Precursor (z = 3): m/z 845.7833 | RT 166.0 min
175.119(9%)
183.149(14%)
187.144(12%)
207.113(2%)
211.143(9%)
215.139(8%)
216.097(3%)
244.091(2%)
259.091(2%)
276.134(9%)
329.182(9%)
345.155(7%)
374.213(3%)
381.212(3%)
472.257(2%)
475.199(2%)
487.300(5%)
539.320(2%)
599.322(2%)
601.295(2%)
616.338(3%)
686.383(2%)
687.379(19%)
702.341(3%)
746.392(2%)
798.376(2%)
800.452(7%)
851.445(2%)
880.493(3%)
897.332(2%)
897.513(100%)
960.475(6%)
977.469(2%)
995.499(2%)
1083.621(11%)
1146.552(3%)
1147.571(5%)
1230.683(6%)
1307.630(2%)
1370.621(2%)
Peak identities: y1 at 175.119 | y3 at 374.213 | y4 at 487.300 | y5 at 616.338 | y6 at 687.379 | y7 at 800.452 | y8 at 897.513 | y10 at 1083.621 | y11 at 1230.683 | b2 at 215.139 | b3 at 329.182 | b5 at 539.320 | b6 at 686.383 | y5-NH3 at 599.322 | y8-NH3 at 880.493 | a2 at 187.144 | internal-PI-CO at 183.149 | internal-PI at 211.143 | internal-NE-CO at 216.097 | internal-NE at 244.091 | internal-FQ at 276.134 | internal-NPIF at 472.257 | internal-PIFNE at 601.295 | internal-PIFNET at 702.341
Call: TLNPIFNETFQFSVPLAELAQR, probability 99%
PTMs: none | Molecular formula: C117H179N29O34 | Theoretical neutral mass: 2534.3169 Da | Precursor mass error: +4.4 ppm | Intensity explained: 84%

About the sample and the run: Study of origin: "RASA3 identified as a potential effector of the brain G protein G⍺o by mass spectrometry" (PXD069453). In terms of species, the sample is from Mus musculus. The sample: material: whole brain lysate immunoprecipitate; treatment: anti-Gαo IP, GTPγS; dose: 100 µM nucleotide; extract: gel plug in-gel tryptic digest. Protease: trypsin. Instrument: Q Exactive Plus (fragmentation by HCD).